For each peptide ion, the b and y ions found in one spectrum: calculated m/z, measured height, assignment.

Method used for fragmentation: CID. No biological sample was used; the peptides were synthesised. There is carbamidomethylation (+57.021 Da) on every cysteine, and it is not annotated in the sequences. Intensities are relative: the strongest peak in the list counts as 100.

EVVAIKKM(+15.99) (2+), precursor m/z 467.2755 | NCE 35
166.053   8 "y1"
229.118   30 "b2"
268.167   2 "y4++"
294.148   12 "y2"
303.686   14 "y5++"
328.187   16 "b3"
353.220   100 "y6++"
384.753   3 "b7++"
399.224   13 "b4"
402.754   15 "y7++"
422.243   45 "y3"
512.308   12 "b5"
535.327   38 "y4"
606.364   69 "y5"
640.403   1 "b6"
705.433   68 "y6"
768.498   9 "b7"

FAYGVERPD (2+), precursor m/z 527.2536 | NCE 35
219.113   22 "b2"
231.098   15 "y2"
336.669   10 "y6++"
382.176   19 "b3"
387.199   15 "y3"
412.208   5 "b7++"
418.201   100 "y7++"
439.198   16 "b4"
453.719   12 "y8++"
460.735   11 "b8++"
516.241   54 "y4"
538.266   20 "b5"
615.310   24 "y5"
667.309   9 "b6"
672.331   57 "y6"
823.410   28 "b7"
835.394   70 "y7"
906.432   7 "y8"

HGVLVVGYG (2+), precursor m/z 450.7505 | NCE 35
239.103   4 "y2"
296.124   10 "y3"
331.703   3 "b7++"
395.193   10 "y4"
407.240   2 "b4"
413.235   100 "b8++"
506.309   11 "b5"
605.377   19 "b6"
662.398   21 "b7"

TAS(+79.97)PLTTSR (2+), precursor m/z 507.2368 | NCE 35
173.092   33 "b2"
175.119   14 "y1"
232.627   4 "y4++"
262.151   98 "y2"
289.169   1 "y5++"
337.695   17 "y6++"
340.090   28 "b3"
363.199   46 "y3"
421.194   25 "y7++"
437.143   4 "b4"
456.713   14 "y8++"
464.246   58 "y4"
550.227   9 "b5"
577.330   8 "y5"
651.275   10 "b6"
674.383   100 "y6"
752.323   31 "b7"
839.355   2 "b8"
841.382   69 "y7"

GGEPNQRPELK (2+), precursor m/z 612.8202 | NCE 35
244.093   1 "b3"
260.197   16 "y2"
418.704   3 "b8++"
483.225   4 "b9++"
486.292   13 "y4"
491.277   100 "y8++"
539.767   4 "b10++"
555.799   3 "y9++"
583.247   2 "b6"
584.309   1 "y10++"
642.393   7 "y5"
739.348   16 "b7"
770.452   4 "y6"
836.401   3 "b8"
884.495   4 "y7"
965.444   35 "b9"
981.548   13 "y8"
1078.528   15 "b10"

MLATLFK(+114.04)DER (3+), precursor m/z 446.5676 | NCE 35
175.119   2 "y1"
245.132   12 "b2"
304.162   14 "y2"
316.169   2 "b3"
331.167   9 "y4++"
404.701   11 "y5++"
417.217   2 "b4"
419.188   9 "y3"
461.243   6 "y6++"
511.767   7 "y7++"
517.771   4 "b8++"
530.301   4 "b5"
547.285   100 "y8++"
603.828   29 "y9++"
661.326   4 "y4"
677.369   2 "b6"
808.395   4 "y5"
921.479   1 "y6"

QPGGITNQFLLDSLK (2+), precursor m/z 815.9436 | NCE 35
260.197   2 "y2"
347.229   16 "y3"
453.246   2 "b5"
462.256   32 "y4"
539.301   1 "y9++"
554.293   3 "b6"
575.340   32 "y5"
589.824   2 "y10++"
646.366   3 "y11++"
668.336   3 "b7"
674.877   2 "y12++"
688.424   22 "y6"
703.388   12 "y13++"
751.914   8 "y14++"
835.492   34 "y7"
943.463   1 "b9"
963.551   18 "y8"
1056.547   1 "b10"
1077.594   51 "y9"
1178.642   100 "y10"
1284.658   3 "b12"
1291.726   3 "y11"
1405.769   8 "y13"
1484.774   2 "b14"

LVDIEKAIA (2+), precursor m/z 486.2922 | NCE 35
203.139   5 "y2"
213.160   30 "b2"
328.187   11 "b3"
385.226   5 "b7++"
402.271   5 "y4"
429.750   3 "y8++"
441.271   41 "b4"
531.314   17 "y5"
570.313   8 "b5"
644.398   10 "y6"
698.408   3 "b6"
759.425   100 "y7"
769.445   44 "b7"
858.493   2 "y8"
882.529   24 "b8"

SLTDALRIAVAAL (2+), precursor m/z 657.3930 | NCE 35
203.139   4 "y2"
274.176   7 "y3"
373.245   12 "y4"
444.282   2 "y5"
471.274   3 "b9++"
488.235   2 "b5"
506.811   9 "y10++"
520.809   13 "b10++"
556.327   39 "b11++"
557.366   19 "y6"
591.846   100 "b12++"
601.319   3 "b6"
613.877   2 "y12++"
713.467   3 "y7"
757.420   3 "b7"
826.551   3 "y8"
870.504   5 "b8"
941.541   35 "b9"
1012.615   2 "y10"
1040.610   36 "b10"
1111.647   15 "b11"
1182.684   2 "b12"